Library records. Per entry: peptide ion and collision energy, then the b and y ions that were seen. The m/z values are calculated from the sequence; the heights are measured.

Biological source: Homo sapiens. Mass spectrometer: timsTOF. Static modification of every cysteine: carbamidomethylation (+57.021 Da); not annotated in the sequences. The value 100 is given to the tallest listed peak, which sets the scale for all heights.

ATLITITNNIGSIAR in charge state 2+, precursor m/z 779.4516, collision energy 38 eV
mz[246.156] = 39 [y2]
mz[286.176] = 26 [b3]
mz[359.240] = 28 [y3]
mz[399.260] = 85 [b4]
mz[446.272] = 38 [y4]
mz[500.308] = 64 [b5]
mz[503.294] = 54 [y5]
mz[613.392] = 57 [b6]
mz[616.378] = 14 [y6]
mz[714.440] = 42 [b7]
mz[730.421] = 32 [y7]
mz[828.483] = 51 [b8]
mz[844.464] = 45 [y8]
mz[942.525] = 30 [b9]
mz[945.511] = 100 [y9]
mz[1055.609] = 26 [b10]
mz[1058.595] = 44 [y10]
mz[1112.631] = 17 [b11]
mz[1159.643] = 81 [y11]
mz[1199.663] = 26 [b12]
mz[1272.727] = 27 [y12]
mz[1312.747] = 15 [b13]
mz[1385.811] = 30 [y13]

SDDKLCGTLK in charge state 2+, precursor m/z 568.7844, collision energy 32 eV
mz[203.066] = 83 [b2]
mz[260.197] = 62 [y2]
mz[318.093] = 53 [b3]
mz[361.245] = 61 [y3]
mz[418.266] = 51 [y4]
mz[446.188] = 100 [b4]
mz[559.272] = 62 [b5]
mz[578.297] = 74 [y5]
mz[691.381] = 66 [y6]
mz[719.303] = 32 [b6]
mz[776.324] = 49 [b7]
mz[819.476] = 43 [y7]
mz[877.372] = 83 [b8]
mz[934.503] = 63 [y8]
mz[990.456] = 39 [b9]
mz[1049.530] = 35 [y9]

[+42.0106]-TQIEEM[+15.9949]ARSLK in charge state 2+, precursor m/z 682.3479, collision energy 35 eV
mz[272.124] = 100 [b2]
mz[385.208] = 69 [b3]
mz[514.251] = 76 [b4]
mz[574.367] = 57 [y5]
mz[850.445] = 57 [y7]
mz[979.488] = 49 [y8]
mz[1092.572] = 78 [y9]

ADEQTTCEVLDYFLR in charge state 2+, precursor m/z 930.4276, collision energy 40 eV
mz[288.203] = 39 [y2]
mz[316.114] = 75 [b3]
mz[435.271] = 74 [y3]
mz[444.173] = 34 [b4]
mz[545.220] = 100 [b5]
mz[598.335] = 32 [y4]
mz[646.268] = 32 [b6]
mz[713.362] = 48 [y5]
mz[806.299] = 14 [b7]
mz[826.446] = 63 [y6]
mz[925.514] = 43 [y7]
mz[935.341] = 14 [b8]
mz[1034.410] = 36 [b9]
mz[1054.557] = 45 [y8]
mz[1147.494] = 27 [b10]
mz[1214.587] = 28 [y9]
mz[1262.521] = 25 [b11]
mz[1315.635] = 15 [y10]
mz[1416.683] = 22 [y11]
mz[1425.584] = 14 [b12]
mz[1572.652] = 10 [b13]

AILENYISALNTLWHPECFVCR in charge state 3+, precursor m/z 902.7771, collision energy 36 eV
mz[298.213] = 22 [b3]
mz[427.255] = 33 [b4]
mz[484.210] = 44 [y7++]
mz[541.298] = 34 [b5]
mz[552.739] = 48 [y8++]
mz[645.779] = 52 [y9++]
mz[704.361] = 100 [b6]
mz[752.845] = 58 [y11++]
mz[809.866] = 83 [y12++]
mz[817.445] = 20 [b7]
mz[866.408] = 39 [y13++]
mz[901.927] = 62 [y14++]
mz[904.477] = 18 [b8]
mz[945.443] = 38 [y15++]
mz[967.412] = 12 [y7]
mz[1001.985] = 67 [y16++]
mz[1083.517] = 43 [y17++]
mz[1088.599] = 25 [b10]
mz[1104.471] = 36 [y8]
mz[1140.538] = 29 [y18++]
mz[1205.059] = 34 [y19++]
mz[1261.601] = 54 [y20++]
mz[1303.689] = 14 [b12]

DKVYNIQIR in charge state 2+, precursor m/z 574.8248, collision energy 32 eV
mz[244.129] = 19 [b2]
mz[288.203] = 20 [y2]
mz[343.198] = 14 [b3]
mz[416.262] = 25 [y3]
mz[506.261] = 14 [b4]
mz[529.346] = 11 [y4]
mz[620.304] = 14 [b5]
mz[643.389] = 12 [y5]
mz[806.452] = 100 [y6]
mz[905.520] = 54 [y7]

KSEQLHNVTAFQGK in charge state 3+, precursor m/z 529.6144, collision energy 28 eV
mz[362.193] = 100 [b6++]
mz[419.214] = 92 [b7++]
mz[479.261] = 51 [y4]
mz[501.262] = 56 [y9++]
mz[550.298] = 47 [y5]
mz[554.791] = 83 [b10++]
mz[586.320] = 31 [b5]
mz[628.325] = 73 [b11++]
mz[651.346] = 68 [y6]
mz[686.354] = 87 [y12++]
mz[692.354] = 54 [b12++]
mz[729.870] = 57 [y13++]
mz[750.414] = 27 [y7]
mz[837.421] = 73 [b7]
mz[864.457] = 67 [y8]
mz[1037.537] = 49 [b9]

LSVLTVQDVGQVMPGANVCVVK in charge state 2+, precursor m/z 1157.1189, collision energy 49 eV
mz[505.280] = 56 [y4]
mz[514.324] = 40 [b5]
mz[613.392] = 79 [b6]
mz[718.392] = 61 [y6]
mz[741.451] = 55 [b7]
mz[789.429] = 64 [y7]
mz[846.450] = 49 [y8]
mz[856.477] = 46 [b8]
mz[943.503] = 100 [y9]
mz[955.546] = 71 [b9]
mz[1012.567] = 88 [b10]
mz[1074.543] = 42 [y10]
mz[1140.626] = 39 [b11]
mz[1173.612] = 33 [y11]
mz[1239.694] = 74 [b12]
mz[1301.670] = 47 [y12]
mz[1358.692] = 51 [y13]
mz[1370.735] = 29 [b13]

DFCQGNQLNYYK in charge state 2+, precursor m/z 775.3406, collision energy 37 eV
mz[263.103] = 41 [b2]
mz[310.176] = 73 [y2]
mz[423.133] = 78 [b3]
mz[473.239] = 51 [y3]
mz[551.192] = 53 [b4]
mz[587.282] = 34 [y4]
mz[608.213] = 19 [b5]
mz[700.366] = 100 [y5]
mz[722.256] = 38 [b6]
mz[828.425] = 85 [y6]
mz[850.315] = 43 [b7]
mz[942.468] = 29 [y7]
mz[963.399] = 13 [b8]
mz[999.489] = 98 [y8]
mz[1077.442] = 22 [b9]
mz[1127.548] = 35 [y9]
mz[1240.505] = 26 [b10]
mz[1287.579] = 34 [y10]
mz[1403.568] = 21 [b11]

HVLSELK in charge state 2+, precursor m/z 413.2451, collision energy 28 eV
mz[237.135] = 26 [b2]
mz[350.219] = 100 [b3]
mz[389.239] = 83 [y3]
mz[437.251] = 35 [b4]
mz[566.293] = 28 [b5]
mz[679.377] = 33 [b6]